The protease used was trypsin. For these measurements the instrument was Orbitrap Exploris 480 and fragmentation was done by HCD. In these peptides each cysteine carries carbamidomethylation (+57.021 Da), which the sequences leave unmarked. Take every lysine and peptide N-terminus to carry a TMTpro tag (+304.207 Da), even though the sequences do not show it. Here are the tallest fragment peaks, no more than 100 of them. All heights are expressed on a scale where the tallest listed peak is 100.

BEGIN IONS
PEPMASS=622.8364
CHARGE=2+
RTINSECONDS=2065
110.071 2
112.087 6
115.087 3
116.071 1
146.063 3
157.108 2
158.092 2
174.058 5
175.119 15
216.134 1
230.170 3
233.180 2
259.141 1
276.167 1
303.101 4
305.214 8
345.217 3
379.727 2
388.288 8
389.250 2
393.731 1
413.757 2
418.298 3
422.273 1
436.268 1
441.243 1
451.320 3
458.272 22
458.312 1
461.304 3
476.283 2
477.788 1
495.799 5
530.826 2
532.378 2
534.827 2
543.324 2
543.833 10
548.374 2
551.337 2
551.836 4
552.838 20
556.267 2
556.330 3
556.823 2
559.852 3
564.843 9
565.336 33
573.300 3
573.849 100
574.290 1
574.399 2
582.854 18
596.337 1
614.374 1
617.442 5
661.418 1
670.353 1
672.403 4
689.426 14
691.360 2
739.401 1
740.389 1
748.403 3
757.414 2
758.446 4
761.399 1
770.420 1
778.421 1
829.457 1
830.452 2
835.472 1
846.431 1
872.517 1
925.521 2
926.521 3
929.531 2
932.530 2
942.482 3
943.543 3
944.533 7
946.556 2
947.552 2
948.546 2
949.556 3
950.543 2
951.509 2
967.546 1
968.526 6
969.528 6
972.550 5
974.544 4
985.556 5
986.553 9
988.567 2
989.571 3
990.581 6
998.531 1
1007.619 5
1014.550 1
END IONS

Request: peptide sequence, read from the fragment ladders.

Precursor m/z = 622.8364, charge = 2+, neutral mass = 1243.658 Da.

y ions read from the C-terminal end; the starting point is water plus a proton (19.018):
y1 175.119: +156.101 = R
y2 276.167: +101.048 = T
y3 389.250: +113.083 = L/I
Spacing between the final y ion and MH+: 855.42 = a gap (residues unknown)

The b series is read from the N-terminus and starts from a proton (1.007):
b1 418.298: +417.291 = L/I with the terminal +304.21
b2 574.399: +156.101 = R
b3 689.426: +115.027 = D

Joining the ladders at b 689.426 and y 389.250: 167.00 = S(+79.97)

Peptide: LRDS[Phospho]ITR | calculated mass: 1243.661 Da. Telling L from I takes more than these masses.

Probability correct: 99%
Annotated peaks: {"112.087": "immonium R-NH3", "157.108": "y1-H2O", "158.092": "y1-NH3", "175.119": "y1", "259.141": "y2-NH3", "276.167": "y2", "305.214": "intact tag", "379.727": "b4-H3PO4^2+", "389.250": "y3", "418.298": "b1", "436.268": "b5-H3PO4^2+", "458.272": "y4-H3PO4", "573.300": "y5-H3PO4", "573.849": "precursor-H3PO4^2+", "574.399": "b2", "672.403": "b3-NH3", "689.426": "b3", "758.446": "b4-H3PO4"}